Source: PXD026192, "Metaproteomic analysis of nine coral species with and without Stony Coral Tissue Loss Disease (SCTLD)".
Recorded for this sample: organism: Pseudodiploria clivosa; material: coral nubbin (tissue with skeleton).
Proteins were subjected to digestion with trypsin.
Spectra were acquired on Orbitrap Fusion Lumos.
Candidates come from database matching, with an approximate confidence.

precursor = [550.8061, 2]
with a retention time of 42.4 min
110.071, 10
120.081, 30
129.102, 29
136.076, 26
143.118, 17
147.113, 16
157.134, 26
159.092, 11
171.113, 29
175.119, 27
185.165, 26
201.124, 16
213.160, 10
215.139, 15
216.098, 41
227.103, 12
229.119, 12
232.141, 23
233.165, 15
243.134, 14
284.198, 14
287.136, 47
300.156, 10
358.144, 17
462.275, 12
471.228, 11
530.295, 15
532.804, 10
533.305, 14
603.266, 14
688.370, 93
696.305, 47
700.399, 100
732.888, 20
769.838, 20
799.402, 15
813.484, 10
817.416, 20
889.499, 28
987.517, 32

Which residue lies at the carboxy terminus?
It is lysine (K).

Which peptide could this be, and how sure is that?
LGLEPEMIAK (99%)

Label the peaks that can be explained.
129.102 is y1-H2O; 143.118 is a2; 147.113 is y1; 171.113 is b2; 201.124 is y2-NH3; 284.198 is b3; 300.156 is internal GLE; 358.144 is internal PEM; 462.275 is y4; 471.228 is internal PEMI; 688.370 is y6; 799.402 is y7-H2O; 817.416 is y7; 987.517 is y9

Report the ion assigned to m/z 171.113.
That's b2 at m/z 171.113, in other words the first 2 residues (LG), charge 1+.